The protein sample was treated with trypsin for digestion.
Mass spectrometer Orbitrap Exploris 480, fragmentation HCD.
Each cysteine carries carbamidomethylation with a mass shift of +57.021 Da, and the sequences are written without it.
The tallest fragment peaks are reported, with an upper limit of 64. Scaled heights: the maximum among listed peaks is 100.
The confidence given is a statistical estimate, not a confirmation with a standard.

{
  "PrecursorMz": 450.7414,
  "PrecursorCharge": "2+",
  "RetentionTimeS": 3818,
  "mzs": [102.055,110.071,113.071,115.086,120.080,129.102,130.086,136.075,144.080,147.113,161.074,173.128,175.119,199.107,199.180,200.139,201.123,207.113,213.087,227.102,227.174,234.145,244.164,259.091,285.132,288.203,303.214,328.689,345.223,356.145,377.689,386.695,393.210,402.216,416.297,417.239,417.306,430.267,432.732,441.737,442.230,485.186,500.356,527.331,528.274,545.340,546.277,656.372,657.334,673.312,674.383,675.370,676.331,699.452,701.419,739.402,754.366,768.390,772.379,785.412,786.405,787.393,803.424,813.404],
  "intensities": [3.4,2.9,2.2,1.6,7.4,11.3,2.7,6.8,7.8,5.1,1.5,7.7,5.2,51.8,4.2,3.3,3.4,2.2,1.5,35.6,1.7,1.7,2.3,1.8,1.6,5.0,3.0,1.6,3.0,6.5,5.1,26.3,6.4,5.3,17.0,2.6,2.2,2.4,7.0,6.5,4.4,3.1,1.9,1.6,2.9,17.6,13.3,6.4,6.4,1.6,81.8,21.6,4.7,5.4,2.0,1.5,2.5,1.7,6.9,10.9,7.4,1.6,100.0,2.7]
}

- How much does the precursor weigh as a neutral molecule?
  The calculation (m/z − 1.00728) × 2 returns 899.468 Da.

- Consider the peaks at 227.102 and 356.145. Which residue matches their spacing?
  The separation is 129.043, consistent with glutamate (E) at residue mass 129.043.

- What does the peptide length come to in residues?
  Number of residues: 7.

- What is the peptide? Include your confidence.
  PEEELRK (very strong, 99%)

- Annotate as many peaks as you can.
  102.06: imm(E), 129.10: y1-H2O, 130.09: y1-NH3, 147.11: y1, 199.11: a2, 227.10: b2, 259.09: EE internal, 303.21: y2, 328.69: y5-H2O^2, 356.15: b3, 377.69: b6^2, 393.21: y6-H2O^2, 402.22: y6^2, 416.30: y3, 441.74: prec-H2O^2, 442.23: prec-NH3^2, 485.19: b4, 527.33: y4-H2O, 528.27: EELR internal, 545.34: y4, 656.37: y5-H2O, 674.38: y5, 754.37: b6, 785.41: y6-H2O, 786.41: y6-NH3, 803.42: y6